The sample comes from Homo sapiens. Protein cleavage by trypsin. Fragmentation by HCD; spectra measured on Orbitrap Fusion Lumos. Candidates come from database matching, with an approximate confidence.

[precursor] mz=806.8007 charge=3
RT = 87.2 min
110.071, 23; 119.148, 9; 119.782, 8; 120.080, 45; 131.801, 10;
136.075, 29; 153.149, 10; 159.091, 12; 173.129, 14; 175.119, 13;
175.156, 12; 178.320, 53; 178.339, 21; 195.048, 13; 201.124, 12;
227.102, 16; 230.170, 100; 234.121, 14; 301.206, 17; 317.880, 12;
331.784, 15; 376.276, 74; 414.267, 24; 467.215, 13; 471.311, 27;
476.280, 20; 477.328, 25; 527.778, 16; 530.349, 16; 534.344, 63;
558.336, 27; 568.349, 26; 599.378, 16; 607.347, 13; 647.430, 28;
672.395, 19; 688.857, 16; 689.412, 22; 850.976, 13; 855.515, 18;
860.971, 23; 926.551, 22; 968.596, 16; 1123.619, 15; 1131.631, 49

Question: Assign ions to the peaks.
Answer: 376.28 [y_1 +K[TMT6plex]], 568.35 [y_5 2+], 689.41 [y_7 2+ +IE], 860.97 [y_10 2+ +LDD], 301.21 [b_1 +[TMT6plex]-A], 471.31 [b_3 +AV], 599.38 [b_4 +Q], 926.55 [b_7 +VLD], 230.17 [whole tag]

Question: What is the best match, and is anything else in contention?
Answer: [TMT6plex]-AAVQVLDDIEK[TMT6plex]C[Carbamidomethyl]LEK[TMT6plex]
P(correct): 99%

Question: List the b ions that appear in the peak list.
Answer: b1, b3, b4 and b7.

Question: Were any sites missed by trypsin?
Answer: The peptide has 1, after K11.

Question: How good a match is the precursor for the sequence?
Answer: The computed m/z is 806.8009; the error is therefore -0.2 ppm.